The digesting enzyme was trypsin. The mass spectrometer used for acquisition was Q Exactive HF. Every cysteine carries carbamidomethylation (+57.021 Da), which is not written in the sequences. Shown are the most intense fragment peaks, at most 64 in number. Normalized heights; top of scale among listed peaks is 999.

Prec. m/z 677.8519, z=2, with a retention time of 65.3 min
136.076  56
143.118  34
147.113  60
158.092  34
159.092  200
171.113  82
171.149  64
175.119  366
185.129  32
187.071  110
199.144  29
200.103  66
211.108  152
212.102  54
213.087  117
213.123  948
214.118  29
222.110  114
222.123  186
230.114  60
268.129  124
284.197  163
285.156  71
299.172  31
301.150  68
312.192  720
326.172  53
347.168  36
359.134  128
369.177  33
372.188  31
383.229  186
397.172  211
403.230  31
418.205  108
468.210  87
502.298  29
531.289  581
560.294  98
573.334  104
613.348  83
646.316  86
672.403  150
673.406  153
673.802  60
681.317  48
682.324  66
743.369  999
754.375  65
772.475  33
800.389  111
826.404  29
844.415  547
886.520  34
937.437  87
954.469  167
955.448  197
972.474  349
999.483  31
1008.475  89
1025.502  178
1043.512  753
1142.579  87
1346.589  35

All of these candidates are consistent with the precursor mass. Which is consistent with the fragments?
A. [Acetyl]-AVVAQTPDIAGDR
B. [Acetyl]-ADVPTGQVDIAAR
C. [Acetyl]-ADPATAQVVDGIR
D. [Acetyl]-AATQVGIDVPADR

Option A.

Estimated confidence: very high, 99%
Fragment annotation:
y7	743.369
b2	213.123
y10	1043.512
b3	312.192
y5	531.289
y8	844.415
y1	175.119
y9	972.474
y9-NH3	955.448
b4	383.229
y10-H2O	1025.502
y9-H2O	954.469
a3	284.197
internal-PD	213.087
y4	418.205
y11	1142.579
y6	646.316
internal-VA	171.113
internal-AQT	301.150
internal-AQ	200.103
internal-VV-CO	171.149
internal-QT	230.114
internal-QT-H2O	212.102
internal-PDI	326.172
y3	347.168
internal-VA-CO	143.118
y1-NH3	158.092
a2	185.129
internal-VAQ	299.172
y7^2+	372.188
y8-H2O	826.404
internal-VV	199.144